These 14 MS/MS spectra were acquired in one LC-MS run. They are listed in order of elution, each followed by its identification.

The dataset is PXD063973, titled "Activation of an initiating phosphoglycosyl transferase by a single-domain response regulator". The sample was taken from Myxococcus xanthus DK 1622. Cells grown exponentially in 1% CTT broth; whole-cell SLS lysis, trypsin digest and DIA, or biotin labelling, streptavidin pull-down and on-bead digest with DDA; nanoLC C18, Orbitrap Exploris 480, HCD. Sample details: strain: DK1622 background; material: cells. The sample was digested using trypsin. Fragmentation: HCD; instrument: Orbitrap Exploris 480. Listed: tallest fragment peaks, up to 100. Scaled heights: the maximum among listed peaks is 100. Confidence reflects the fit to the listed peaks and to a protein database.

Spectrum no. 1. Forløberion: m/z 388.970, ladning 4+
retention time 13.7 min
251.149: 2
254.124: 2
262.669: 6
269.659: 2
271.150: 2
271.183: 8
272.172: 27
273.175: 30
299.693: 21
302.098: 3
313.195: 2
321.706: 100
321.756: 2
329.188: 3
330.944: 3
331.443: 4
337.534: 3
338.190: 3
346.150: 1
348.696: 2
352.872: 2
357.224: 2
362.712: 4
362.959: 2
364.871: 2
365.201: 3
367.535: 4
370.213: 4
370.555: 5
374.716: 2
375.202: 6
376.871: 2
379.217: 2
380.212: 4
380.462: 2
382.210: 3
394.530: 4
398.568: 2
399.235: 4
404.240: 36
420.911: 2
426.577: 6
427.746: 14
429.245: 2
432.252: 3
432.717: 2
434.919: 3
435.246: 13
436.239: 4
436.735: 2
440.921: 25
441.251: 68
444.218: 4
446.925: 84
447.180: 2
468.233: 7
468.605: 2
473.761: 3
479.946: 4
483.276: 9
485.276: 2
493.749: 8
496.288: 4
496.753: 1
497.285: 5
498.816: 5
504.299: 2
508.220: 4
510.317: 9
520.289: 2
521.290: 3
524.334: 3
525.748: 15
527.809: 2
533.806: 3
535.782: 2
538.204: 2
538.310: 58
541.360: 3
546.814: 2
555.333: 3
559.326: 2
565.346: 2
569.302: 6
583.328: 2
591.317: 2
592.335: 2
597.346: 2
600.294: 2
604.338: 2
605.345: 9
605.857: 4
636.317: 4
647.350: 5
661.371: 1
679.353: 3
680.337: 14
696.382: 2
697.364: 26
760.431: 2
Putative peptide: DVQTVRPDTPLRR
Estimated confidence: 99%
Competing matches: nothing close
Mods: none
Monoisotopic mass: 1551.8481 Da
Bond coverage: 9 of 12
From protein: CBS domain protein (MXAN_4236, Q1D4L2)
Measured neutral mass: 1551.851 Da
Fragment matches: y5++ at 321.71; y11+++ at 446.93; y10+++ at 404.24; y7++ at 427.75; y4++ at 271.18; y4-NH3++ at 262.67; y9+++ at 370.56; y8-NH3++ at 497.29; y12+++ at 479.95; y10++ at 605.86; y6-H2O++ at 370.21; y4-NH3 at 524.33; y4 at 541.36; y8+++ at 337.53; y9++ at 555.33; y5-NH3++ at 313.20; y9-NH3++ at 546.81; y10-NH3++ at 597.35; y6++ at 379.22; TVR internal at 357.22; y11-NH3++ at 661.37

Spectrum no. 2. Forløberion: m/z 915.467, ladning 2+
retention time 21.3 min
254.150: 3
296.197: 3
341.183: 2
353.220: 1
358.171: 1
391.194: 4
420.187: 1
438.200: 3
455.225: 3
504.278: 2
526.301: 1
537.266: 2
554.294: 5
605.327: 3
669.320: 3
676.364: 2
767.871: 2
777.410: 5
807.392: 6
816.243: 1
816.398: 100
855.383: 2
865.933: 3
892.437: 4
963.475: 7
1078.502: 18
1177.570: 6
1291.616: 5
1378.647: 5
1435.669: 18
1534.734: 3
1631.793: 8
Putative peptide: VVPVGSNVDADTATLSER
Estimated confidence: 99%
Competing matches: nothing close
Mods: none
Monoisotopic mass: 1828.9167 Da
Bond coverage: 15 of 17
From protein: Lipoprotein (MXAN_1539, Q1DC33)
Measured neutral mass: 1828.919 Da
Fragment matches: y16++ at 816.40; y10 at 1078.50; y14 at 1435.67; y16 at 1631.79; y9 at 963.48; y11 at 1177.57; y16-H2O++ at 807.39; PVGSNV internal at 554.29; y7 at 777.41; y12 at 1291.62; y13 at 1378.65; y8 at 892.44; y3 at 391.19; PVG internal at 254.15; y15 at 1534.73; y17++ at 865.93; y5 at 605.33; b3 at 296.20; PVGSN internal at 455.23; PVGS internal at 341.18; y6 at 676.36; y15++ at 767.87; y4 at 504.28; VGSN internal at 358.17; VPVG internal at 353.22

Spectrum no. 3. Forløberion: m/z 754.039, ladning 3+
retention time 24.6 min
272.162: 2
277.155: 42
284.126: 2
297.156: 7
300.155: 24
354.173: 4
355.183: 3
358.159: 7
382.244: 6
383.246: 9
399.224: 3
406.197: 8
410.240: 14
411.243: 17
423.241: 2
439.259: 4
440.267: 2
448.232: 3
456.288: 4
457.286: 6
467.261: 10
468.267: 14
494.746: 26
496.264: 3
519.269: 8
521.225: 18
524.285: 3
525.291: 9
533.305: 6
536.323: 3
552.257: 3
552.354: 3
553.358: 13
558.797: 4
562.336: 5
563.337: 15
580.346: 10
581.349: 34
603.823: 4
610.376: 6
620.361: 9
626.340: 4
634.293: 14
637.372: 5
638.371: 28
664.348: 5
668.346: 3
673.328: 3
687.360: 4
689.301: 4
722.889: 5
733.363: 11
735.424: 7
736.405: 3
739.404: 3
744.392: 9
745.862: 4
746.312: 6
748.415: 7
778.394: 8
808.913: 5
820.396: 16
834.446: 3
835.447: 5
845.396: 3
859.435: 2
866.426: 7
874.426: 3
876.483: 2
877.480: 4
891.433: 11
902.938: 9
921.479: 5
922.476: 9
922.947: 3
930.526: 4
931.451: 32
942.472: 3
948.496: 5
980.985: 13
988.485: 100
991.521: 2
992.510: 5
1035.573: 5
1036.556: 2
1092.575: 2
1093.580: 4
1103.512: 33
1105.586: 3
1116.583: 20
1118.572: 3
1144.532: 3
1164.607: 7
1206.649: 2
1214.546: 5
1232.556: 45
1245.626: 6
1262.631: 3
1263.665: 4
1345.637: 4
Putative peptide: GEIVGGMGDAKEPAGLNMGSTLR
Estimated confidence: 99%
Competing matches: nothing close
Mods: none
Monoisotopic mass: 2259.0988 Da
Bond coverage: 13 of 22
From protein: Sarcosine oxidase, beta subunit family protein (MXAN_3963, Q1D5D0)
Measured neutral mass: 2259.095 Da
Fragment matches: y19++ at 931.45; b3 at 300.16; y11 at 1116.58; y20++ at 980.99; y18++ at 902.94; y7 at 778.39; y12 at 1245.63; y5 at 533.31; y14++ at 722.89; y6 at 664.35; y16++ at 808.91; y9 at 948.50; y11++ at 558.80; y13++ at 687.36; b12 at 1144.53; y17++ at 874.43; b4 at 399.22; a3 at 272.16
Probable co-eluting peptide: YLEDPASVDASWR (2+), giving b2 at 277.16; b3 at 406.20; y3 at 448.23; y4 at 519.27; b4 at 521.23; y5 at 634.29; y6 at 733.36; y7 at 820.40; y8 at 891.43; y9 at 988.49; y10 at 1103.51; y11 at 1232.56; y12 at 1345.64

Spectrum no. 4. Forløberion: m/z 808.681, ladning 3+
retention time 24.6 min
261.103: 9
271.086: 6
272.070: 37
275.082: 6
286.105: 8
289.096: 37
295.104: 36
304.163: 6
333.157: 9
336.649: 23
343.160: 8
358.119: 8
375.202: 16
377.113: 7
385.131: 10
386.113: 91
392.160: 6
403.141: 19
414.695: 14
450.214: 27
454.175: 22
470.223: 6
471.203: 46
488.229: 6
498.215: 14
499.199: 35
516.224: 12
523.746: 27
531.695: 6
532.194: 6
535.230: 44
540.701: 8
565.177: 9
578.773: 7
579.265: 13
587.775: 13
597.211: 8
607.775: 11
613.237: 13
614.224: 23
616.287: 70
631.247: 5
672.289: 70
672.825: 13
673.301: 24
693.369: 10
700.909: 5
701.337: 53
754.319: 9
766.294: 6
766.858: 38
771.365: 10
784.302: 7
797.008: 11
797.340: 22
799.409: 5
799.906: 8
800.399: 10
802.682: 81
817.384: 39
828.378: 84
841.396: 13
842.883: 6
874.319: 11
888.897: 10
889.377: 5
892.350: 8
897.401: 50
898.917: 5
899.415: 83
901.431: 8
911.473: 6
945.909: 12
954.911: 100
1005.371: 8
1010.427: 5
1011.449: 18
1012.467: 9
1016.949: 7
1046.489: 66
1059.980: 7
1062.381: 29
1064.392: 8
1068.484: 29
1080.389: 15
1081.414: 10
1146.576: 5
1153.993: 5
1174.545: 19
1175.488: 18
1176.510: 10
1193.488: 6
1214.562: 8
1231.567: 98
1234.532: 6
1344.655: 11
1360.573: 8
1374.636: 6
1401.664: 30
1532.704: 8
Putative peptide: QC(+57.02)NIDC(+57.02)TMGIGQFAGVHC(+57.02)AER
Estimated confidence: 99%
Competing matches: nothing close
Mods: carbamidomethylation on C2, carbamidomethylation on C6 and carbamidomethylation on C18
Monoisotopic mass: 2423.0239 Da
Bond coverage: 18 of 20
From protein: Lipoprotein (MXAN_2660, Q1D8Z4)
Measured neutral mass: 2423.021 Da
Fragment matches: y17++ at 954.91; y11 at 1231.57; b3-NH3 at 386.11; y7 at 828.38; y8 at 899.42; prec-H2O+++ at 802.68; y11++ at 616.29; y5 at 672.29; y9 at 1046.49; y13++ at 701.34; y16++ at 897.40; y4 at 535.23; y15++ at 817.38; y14++ at 766.86; b2 at 289.10; b2-NH3 at 272.07; b4-NH3 at 499.20; y13 at 1401.66; y19++ at 1068.48; b9-H2O at 1062.38; y8++ at 450.21; y9++ at 523.75; y5++ at 336.65; b5-NH3 at 614.22; b3 at 403.14; y10 at 1174.55; y18++ at 1011.45; y3 at 375.20; b9 at 1080.39; y7++ at 414.70; b4-H2O at 498.22; y10++ at 587.78; y12++ at 672.83; b5-H2O at 613.24; y10-NH3++ at 579.27; b4 at 516.22; y17-H2O++ at 945.91; y12 at 1344.66; b7-H2O at 874.32; y11-NH3++ at 607.78; y6 at 771.37; y16-NH3++ at 888.90; b3-H2O at 385.13; y6-NH3 at 754.32; a2 at 261.10; GQF internal at 333.16; NID internal at 343.16; y14 at 1532.70; b8-H2O at 1005.37; DC(+57.02)T internal at 377.11; y19-NH3++ at 1059.98; y10-H2O++ at 578.77; a4 at 488.23; y2 at 304.16; C(+57.02)N internal at 275.08; b2-H2O at 271.09; b10 at 1193.49; b5 at 631.25

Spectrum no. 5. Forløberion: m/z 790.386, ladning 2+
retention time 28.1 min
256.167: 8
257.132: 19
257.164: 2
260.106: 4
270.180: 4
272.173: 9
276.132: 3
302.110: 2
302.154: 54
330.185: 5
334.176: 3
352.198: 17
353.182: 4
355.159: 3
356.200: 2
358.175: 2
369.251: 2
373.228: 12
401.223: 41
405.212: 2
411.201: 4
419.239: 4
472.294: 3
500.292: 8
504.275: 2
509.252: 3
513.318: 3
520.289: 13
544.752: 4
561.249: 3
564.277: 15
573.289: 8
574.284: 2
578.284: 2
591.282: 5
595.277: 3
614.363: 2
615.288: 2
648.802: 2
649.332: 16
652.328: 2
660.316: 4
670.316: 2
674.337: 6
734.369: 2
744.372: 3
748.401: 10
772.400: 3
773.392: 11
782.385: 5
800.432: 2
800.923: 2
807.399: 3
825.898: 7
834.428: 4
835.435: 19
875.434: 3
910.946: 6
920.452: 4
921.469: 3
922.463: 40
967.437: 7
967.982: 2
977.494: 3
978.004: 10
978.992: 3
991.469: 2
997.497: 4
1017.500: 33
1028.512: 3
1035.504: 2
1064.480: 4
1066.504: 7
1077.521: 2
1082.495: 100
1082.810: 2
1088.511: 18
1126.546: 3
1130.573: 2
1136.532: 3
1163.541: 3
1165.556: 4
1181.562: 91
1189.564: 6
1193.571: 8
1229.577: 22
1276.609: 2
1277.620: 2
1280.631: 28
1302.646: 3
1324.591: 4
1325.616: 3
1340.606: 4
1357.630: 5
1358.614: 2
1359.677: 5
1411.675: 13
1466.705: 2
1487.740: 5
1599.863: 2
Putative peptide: AALMGTDFVTPDDVK
Estimated confidence: 90%
Competing matches: nothing close
Mods: none
Monoisotopic mass: 1578.7600 Da
Bond coverage: 5 of 14
From protein: ATPase, AAA family (MXAN_4678, Q1D3C9)
Measured neutral mass: 1578.757 Da
Fragment matches: y9-H2O at 1017.50; y5 at 573.29; b3 at 256.17; y11 at 1193.57; y6 at 674.34; y9-H2O++ at 509.25; y9 at 1035.50

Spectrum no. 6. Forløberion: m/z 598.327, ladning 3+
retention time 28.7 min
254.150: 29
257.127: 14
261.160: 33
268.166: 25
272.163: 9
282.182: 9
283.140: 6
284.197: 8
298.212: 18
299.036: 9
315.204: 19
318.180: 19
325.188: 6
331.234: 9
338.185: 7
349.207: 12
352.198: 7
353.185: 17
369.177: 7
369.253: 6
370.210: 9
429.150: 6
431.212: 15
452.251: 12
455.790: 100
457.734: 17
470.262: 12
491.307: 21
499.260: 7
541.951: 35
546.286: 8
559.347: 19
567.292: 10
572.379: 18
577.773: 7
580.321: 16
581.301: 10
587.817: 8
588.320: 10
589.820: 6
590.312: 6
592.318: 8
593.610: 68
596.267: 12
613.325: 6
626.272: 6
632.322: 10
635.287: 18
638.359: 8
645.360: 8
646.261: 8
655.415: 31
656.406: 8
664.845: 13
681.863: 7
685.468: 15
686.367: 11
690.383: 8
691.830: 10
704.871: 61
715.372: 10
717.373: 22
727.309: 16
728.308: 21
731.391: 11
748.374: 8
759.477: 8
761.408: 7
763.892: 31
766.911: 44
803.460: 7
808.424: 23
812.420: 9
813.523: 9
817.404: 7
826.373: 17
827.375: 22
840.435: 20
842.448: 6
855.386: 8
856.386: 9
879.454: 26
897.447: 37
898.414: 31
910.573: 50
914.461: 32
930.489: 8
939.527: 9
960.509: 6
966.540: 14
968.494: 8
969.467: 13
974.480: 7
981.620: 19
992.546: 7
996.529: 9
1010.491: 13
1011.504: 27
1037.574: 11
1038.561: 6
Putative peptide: LFVASTHAYLMPITTK
Estimated confidence: 90%
Competing matches: nothing close
Mods: none
Monoisotopic mass: 1791.9593 Da
Bond coverage: 11 of 15
From protein: DNA gyrase subunit A (gyrA, Q1DE91)
Measured neutral mass: 1791.959 Da
Fragment matches: y14++ at 766.91; b2 at 261.16; y13++ at 717.37; y15++ at 840.44; y5 at 559.35; y8 at 966.54; y3 at 349.21; y9 at 1037.57; y10++ M+1 at 588.32; y10++ at 587.82; prec-H2O+++ at 592.32; y6 at 690.38; y7 at 803.46; y12++ at 681.86
Probable co-eluting peptide: AILAVMEEYR (2+), giving b3 at 298.21; y2 at 338.19; y4 at 596.27; y5 at 727.31; y6 at 826.37; y8 at 1010.49

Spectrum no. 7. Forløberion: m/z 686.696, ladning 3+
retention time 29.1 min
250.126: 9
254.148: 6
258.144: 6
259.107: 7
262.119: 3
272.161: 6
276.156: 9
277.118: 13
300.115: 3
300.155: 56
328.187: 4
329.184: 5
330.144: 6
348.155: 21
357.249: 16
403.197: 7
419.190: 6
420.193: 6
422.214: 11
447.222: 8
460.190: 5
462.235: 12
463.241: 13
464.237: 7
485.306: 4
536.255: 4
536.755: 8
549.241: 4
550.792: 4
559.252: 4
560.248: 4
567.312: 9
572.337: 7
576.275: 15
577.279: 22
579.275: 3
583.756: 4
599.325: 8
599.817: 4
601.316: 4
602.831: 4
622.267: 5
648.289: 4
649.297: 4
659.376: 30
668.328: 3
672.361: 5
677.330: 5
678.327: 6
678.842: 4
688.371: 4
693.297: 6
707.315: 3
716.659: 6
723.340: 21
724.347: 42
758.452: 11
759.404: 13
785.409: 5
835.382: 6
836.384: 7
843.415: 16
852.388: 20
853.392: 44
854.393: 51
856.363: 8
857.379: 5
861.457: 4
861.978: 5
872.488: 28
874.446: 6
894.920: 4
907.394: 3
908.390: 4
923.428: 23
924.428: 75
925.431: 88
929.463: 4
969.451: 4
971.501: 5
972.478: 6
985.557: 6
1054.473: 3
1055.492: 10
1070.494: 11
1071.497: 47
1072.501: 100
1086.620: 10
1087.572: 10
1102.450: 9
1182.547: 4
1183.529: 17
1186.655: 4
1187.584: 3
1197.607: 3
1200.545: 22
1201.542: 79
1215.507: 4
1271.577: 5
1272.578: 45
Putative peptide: DVSSQDLGAVTLNVSSGAPIK
Estimated confidence: 90%
Competing matches: nothing close
Mods: none
Monoisotopic mass: 2057.0641 Da
Bond coverage: 8 of 20
From protein: Oligopeptide transporter, OPT family (MXAN_3356, Q1D720)
Measured neutral mass: 2057.066 Da
Fragment matches: y7 at 659.38; y9 at 872.49; y3 at 357.25; y8 at 758.45; b11-H2O at 1055.49; y11 at 1086.62; b9-NH3 at 856.36; y6 at 572.34; y10 at 985.56; b10 at 972.48; y5 at 485.31
Probable co-eluting peptide: VAEFAEFNWEK (2+), giving y2 at 276.16; b3 at 300.16; b4 at 447.22; y3 at 462.24; y6 at 852.39; y7 at 923.43; y8 at 1070.49

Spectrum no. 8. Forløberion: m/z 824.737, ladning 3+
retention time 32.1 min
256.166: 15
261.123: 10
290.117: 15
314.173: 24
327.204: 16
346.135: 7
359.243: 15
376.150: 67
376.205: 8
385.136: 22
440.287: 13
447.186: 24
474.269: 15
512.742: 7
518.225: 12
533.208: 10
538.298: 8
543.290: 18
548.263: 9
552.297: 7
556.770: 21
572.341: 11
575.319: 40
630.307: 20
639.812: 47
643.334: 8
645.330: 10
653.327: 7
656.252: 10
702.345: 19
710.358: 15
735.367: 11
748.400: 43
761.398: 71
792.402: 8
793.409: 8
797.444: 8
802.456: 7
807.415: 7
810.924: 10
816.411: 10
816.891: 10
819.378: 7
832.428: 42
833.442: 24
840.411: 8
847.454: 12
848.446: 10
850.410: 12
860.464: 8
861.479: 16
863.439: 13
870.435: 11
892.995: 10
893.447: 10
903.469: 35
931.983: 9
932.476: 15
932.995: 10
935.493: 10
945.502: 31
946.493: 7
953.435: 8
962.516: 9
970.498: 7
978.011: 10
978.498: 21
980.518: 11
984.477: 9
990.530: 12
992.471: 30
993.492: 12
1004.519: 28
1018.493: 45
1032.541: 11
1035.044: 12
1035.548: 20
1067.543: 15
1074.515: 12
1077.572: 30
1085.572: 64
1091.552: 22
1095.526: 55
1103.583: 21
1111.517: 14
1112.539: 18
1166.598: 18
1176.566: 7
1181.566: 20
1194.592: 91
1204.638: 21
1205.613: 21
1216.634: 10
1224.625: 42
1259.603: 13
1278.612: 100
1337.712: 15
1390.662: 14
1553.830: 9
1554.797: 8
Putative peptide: AALALVGHSDC(+57.02)VPYDAAWTDALR
Estimated confidence: 99%
Competing matches: nothing close
Mods: carbamidomethylation on C11
Monoisotopic mass: 2471.1903 Da
Bond coverage: 14 of 22
Measured neutral mass: 2471.189 Da
Fragment matches: y11 at 1278.61; b12 at 1194.59; y6 at 761.40; PYD internal at 376.15; b11 at 1095.53; y11++ at 639.81; y9 at 1018.49; y7 at 832.43; y5 at 575.32; y8 at 903.47; PYDA internal at 447.19; y10 at 1181.57; a12 at 1166.60; b4 at 327.20; y4 at 474.27; y3 at 359.24; b3 at 256.17; b5 at 440.29; PYDAA internal at 518.23; b10 at 935.49; b11++ at 548.26; b12-H2O at 1176.57; b9-H2O at 802.46

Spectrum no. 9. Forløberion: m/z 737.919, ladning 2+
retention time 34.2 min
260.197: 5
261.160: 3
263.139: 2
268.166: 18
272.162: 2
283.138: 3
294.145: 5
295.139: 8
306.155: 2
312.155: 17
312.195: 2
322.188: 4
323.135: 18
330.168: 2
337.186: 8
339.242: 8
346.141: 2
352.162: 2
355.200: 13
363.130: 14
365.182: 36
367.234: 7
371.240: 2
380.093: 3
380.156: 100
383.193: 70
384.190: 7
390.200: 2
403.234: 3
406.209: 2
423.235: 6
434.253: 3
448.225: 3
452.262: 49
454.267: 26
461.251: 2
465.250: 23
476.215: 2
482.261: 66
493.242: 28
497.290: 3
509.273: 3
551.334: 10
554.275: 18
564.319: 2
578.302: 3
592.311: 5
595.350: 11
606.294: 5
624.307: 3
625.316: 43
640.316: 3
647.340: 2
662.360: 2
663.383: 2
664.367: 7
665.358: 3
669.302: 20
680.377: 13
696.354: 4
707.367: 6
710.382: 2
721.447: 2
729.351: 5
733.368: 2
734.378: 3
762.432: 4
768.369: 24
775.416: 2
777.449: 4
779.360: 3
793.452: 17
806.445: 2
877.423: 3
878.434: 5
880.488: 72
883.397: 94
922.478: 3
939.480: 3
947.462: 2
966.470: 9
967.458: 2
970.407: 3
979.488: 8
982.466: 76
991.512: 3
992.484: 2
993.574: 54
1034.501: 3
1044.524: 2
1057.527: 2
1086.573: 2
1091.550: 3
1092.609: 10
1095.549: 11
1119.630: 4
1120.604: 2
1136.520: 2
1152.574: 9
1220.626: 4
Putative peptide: (-17.03)-QLSAVISLEVPHAK
Estimated confidence: 99%
Competing matches: nothing close
Mods: cyclisation to pyroglutamate on the N-terminus
Monoisotopic mass: 1473.8191 Da
Bond coverage: 8 of 13
From protein: Adenylate kinase (adk, Q1D754)
Measured neutral mass: 1473.823 Da
Fragment matches: y8 at 880.49; b4 at 383.19; b5 at 482.26; y9 at 993.57; y4 at 452.26; b4-H2O at 365.18; a5 at 454.27; b3 at 312.16; y7 at 793.45; a4 at 355.20; y6 at 680.38; b6 at 595.35; y5 at 551.33; b7-H2O at 664.37; b3-H2O at 294.15; b8-H2O at 777.45; y9++ at 497.29; y4-H2O at 434.25; LSA internal at 272.16; SLE internal at 330.17; y6-H2O at 662.36; PHA internal at 306.16

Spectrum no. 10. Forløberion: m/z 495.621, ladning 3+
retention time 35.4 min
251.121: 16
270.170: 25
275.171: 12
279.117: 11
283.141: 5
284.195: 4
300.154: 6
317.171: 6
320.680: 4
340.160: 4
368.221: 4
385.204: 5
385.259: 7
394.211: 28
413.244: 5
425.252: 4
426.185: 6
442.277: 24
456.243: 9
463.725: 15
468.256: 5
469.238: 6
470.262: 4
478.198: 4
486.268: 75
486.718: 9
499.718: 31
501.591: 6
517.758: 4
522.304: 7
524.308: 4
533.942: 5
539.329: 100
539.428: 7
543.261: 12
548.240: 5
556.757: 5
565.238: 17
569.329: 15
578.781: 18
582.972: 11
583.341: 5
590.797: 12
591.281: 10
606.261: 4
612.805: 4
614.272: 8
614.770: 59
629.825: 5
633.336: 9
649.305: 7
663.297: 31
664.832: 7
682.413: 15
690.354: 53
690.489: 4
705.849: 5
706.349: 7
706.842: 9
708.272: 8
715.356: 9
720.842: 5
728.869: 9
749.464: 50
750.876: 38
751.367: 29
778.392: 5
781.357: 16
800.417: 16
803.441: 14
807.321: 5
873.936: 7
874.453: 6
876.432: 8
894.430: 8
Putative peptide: LLADVGLLGFPNAGK
Estimated confidence: 99%
Competing matches: nothing close
Mods: none
Monoisotopic mass: 1483.8399 Da
Bond coverage: 6 of 14
From protein: GTPase Obg (obg, Q1DC95)
Measured neutral mass: 1483.841 Da
Fragment matches: y5 at 486.27; y7 at 690.35; b6 at 569.33; b7 at 682.41; y8 at 803.44; y3 at 275.17; y6 at 633.34; LAD internal at 300.15; y5-NH3 at 469.24; y6++ at 317.17; PNA internal at 283.14; PNAG internal at 340.16; GLL internal at 284.20

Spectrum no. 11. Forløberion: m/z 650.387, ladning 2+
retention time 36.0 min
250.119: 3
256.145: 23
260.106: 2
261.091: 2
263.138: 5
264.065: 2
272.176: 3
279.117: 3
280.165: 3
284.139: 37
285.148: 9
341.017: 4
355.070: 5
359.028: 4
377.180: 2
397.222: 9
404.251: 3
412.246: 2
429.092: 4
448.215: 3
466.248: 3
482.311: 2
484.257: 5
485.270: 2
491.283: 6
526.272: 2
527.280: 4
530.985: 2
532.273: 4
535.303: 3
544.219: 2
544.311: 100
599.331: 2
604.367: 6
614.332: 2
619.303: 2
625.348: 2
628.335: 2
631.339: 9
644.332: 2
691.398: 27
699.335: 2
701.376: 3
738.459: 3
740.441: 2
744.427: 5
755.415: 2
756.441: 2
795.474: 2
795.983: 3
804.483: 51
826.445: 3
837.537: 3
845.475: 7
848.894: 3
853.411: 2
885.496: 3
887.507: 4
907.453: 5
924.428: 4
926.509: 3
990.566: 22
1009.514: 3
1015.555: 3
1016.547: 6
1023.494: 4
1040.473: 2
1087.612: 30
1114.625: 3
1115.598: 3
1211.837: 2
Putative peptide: LVPWLSISSGLK
Estimated confidence: 99%
Competing matches: nothing close
Mods: none
Monoisotopic mass: 1298.7598 Da
Bond coverage: 7 of 11
From protein: Lysophospholipase AgmH (agmH, Q1D3G9)
Measured neutral mass: 1298.759 Da
Fragment matches: y10++ at 544.31; y8 at 804.48; PW internal at 284.14; y10 at 1087.61; y7 at 691.40; PW-CO internal at 256.15; y9 at 990.57; PWL internal at 397.22; y5 at 491.28; y6 at 604.37; PWLS internal at 484.26; y10-H2O++ at 535.30; y4 at 404.25

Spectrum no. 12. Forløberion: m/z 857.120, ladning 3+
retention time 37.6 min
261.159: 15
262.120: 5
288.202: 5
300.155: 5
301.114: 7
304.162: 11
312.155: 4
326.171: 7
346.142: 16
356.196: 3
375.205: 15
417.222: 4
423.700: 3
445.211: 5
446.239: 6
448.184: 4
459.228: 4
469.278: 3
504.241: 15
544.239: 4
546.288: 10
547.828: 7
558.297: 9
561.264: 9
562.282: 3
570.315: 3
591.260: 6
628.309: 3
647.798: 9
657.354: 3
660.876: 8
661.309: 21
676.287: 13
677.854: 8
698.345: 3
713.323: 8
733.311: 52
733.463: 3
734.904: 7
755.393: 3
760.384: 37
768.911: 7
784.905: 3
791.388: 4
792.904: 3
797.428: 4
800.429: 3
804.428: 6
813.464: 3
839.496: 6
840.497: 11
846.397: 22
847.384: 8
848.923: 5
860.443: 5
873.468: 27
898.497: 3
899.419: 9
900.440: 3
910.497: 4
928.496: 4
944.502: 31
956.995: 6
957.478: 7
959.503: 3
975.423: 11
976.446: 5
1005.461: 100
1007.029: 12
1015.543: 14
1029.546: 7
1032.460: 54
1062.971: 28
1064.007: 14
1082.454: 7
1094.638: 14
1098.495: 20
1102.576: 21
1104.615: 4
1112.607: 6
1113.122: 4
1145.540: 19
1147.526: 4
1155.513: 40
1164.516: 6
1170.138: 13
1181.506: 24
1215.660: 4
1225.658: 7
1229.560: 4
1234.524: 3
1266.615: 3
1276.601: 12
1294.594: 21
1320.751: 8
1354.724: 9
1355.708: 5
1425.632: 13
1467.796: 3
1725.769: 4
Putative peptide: VMDVLVDRTPVELSAALVDEEIR
Estimated confidence: 99%
Competing matches: nothing close
Mods: none
Monoisotopic mass: 2568.3469 Da
Bond coverage: 17 of 22
From protein: FKBP-type peptidyl-prolyl isomerase, trigger factor family (MXAN_1178, Q1DD35)
Measured neutral mass: 2568.338 Da
Fragment matches: y6 at 760.38; y8 at 944.50; y7 at 873.47; y5 at 661.31; y10 at 1102.58; b3 at 346.14; y9 at 1015.54; y21++ at 1170.14; y4 at 546.29; b5 at 558.30; b12 at 1354.72; b12++ at 677.85; b9 at 1029.55; b11 at 1225.66; PVE internal at 326.17; b14-H2O++ at 768.91; y17++ at 957.00; y20++ at 1112.61; b15-H2O++ at 804.43; b4 at 445.21; y2 at 288.20; MDVL internal at 459.23; b8 at 928.50; y11 at 1215.66; b13 at 1467.80; b6 at 657.35

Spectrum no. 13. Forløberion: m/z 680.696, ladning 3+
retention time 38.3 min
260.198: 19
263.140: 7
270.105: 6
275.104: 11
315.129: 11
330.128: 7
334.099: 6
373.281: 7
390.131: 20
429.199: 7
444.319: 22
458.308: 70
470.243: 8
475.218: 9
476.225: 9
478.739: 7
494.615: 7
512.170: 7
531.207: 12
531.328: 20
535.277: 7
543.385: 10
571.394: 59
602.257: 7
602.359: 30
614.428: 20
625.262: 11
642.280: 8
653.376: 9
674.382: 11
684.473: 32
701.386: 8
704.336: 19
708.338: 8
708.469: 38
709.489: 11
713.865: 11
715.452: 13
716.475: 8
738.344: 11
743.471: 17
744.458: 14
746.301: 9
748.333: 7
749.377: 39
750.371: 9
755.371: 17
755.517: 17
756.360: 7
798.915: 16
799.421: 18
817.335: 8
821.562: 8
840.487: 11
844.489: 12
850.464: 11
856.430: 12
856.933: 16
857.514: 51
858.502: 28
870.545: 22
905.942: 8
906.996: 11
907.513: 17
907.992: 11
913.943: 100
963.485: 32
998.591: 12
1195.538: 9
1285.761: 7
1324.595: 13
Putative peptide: GDGGQNLIGTEQDALLGLIR
Estimated confidence: 90%
Competing matches: nothing close
Mods: none
Monoisotopic mass: 2039.0647 Da
Bond coverage: 8 of 19
From protein: PIG-L family deacetylase (MXAN_6192, Q1CZ50)
Measured neutral mass: 2039.066 Da
Fragment matches: y4 at 458.31; y5 at 571.39; y6 at 684.47; y8 at 870.55; y7 at 755.52; b8 at 755.37; y9 at 998.59; b7-NH3 at 625.26; QDA internal at 315.13; b8-NH3 at 738.34; b7 at 642.28; b6-NH3 at 512.17

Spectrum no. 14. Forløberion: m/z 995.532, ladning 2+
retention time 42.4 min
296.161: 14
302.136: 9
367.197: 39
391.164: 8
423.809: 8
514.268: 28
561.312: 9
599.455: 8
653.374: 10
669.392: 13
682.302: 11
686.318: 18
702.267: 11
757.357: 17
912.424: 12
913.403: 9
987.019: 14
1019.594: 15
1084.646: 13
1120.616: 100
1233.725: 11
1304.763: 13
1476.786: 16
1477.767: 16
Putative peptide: (-17.03)-QALAFGDALPELQHVLER
Estimated confidence: 90%
Competing matches: nothing close
Mods: cyclisation to pyroglutamate on the N-terminus
Monoisotopic mass: 1989.0320 Da
Bond coverage: 7 of 17
From protein: Universal stress family protein (MXAN_7164, Q1CWE6)
Measured neutral mass: 1989.049 Da
Fragment matches: y9 at 1120.62; b4 at 367.20; b5 at 514.27; b7 at 686.32; b8 at 757.36; y13 at 1476.79; prec-NH3++ at 987.02; b3 at 296.16; y5 at 653.37; AFGD internal at 391.16